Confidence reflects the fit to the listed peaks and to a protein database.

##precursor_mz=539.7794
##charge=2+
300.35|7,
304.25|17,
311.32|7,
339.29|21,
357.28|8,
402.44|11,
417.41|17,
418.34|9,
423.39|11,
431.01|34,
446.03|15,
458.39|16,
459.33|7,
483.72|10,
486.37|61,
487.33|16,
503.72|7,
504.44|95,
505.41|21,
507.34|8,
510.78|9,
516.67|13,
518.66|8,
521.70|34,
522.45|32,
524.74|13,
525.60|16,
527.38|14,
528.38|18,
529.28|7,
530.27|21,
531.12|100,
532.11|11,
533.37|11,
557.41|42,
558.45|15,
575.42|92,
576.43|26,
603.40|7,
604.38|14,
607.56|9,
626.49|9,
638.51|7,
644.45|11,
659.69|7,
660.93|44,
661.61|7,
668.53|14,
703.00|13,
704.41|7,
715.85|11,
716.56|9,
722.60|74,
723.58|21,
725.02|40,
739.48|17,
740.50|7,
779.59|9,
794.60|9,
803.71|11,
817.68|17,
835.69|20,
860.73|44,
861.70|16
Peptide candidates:
- ENLFASLER | 99%
Molecular formula: C47H75N13O16
Theoretical neutral mass: 1077.5455 Da
Precursor mass error: -1.1 ppm
Bonds covered: 6 of 8
Precursor neutral mass: 1077.544 Da
Peak annotations:
mz,ion
304.25,y2
339.29,b3-H2O
357.28,b3
417.41,y3
486.37,b4-H2O
504.44,y4
505.41,y4 iso1
531.12,p-H2O++
557.41,b5-H2O
575.42,y5
576.43,y5 iso1
644.45,b6-H2O
704.41,y6-H2O
722.60,y6
723.58,y6 iso1
835.69,y7

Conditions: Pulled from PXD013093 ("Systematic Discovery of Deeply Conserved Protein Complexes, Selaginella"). The sample derives from Selaginella moellendorffii. The sample: run type: fraction series; material: green tissue; extract: native protein extract, size exclusion chromatography; fraction: SEC fraction 20. Digest: trypsin. Source instrument: Orbitrap Fusion Lumos. Fragments were measured at unit resolution, so match them within 0.5 m/z.